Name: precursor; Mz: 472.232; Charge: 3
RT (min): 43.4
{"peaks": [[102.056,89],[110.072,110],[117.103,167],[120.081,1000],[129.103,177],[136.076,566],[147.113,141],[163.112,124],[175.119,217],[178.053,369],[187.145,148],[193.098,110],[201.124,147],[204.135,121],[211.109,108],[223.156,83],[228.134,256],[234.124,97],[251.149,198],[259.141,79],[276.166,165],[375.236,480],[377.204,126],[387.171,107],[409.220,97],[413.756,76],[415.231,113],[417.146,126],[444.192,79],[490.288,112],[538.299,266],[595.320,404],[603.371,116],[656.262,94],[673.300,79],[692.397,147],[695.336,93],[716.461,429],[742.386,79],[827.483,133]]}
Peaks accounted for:
m/z 175.119: y1 +R
m/z 276.166: y2 +T
m/z 375.236: y3 +V
m/z 538.299: y4 +Y
m/z 595.320: y5 +G
m/z 742.386: y6 +F
m/z 673.300: b6
m/z 259.141: y2-NH3
m/z 120.081: b2-H2O++
m/z 387.171: b3-NH3
m/z 444.192: b4-NH3
m/z 201.124: internal-VT
m/z 417.146: internal-M(ox)GPD
m/z 136.076: imm Y
Suggested sequence: R(cit)VM(ox)GPDFGYVTR (prob. 0.90)
PTMs: citrullination on R1 and oxidation on M3 | Chemical formula: C62H95N17O19S | Intensity explained: 50% | Cleavages seen: 6 of 11 | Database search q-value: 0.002 | Species: Homo sapiens | Order not fixed by the main ion series: R1-D6

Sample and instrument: Enzymatic digestion was performed using trypsin. Which instrument and fragmentation? Q Exactive and HCD.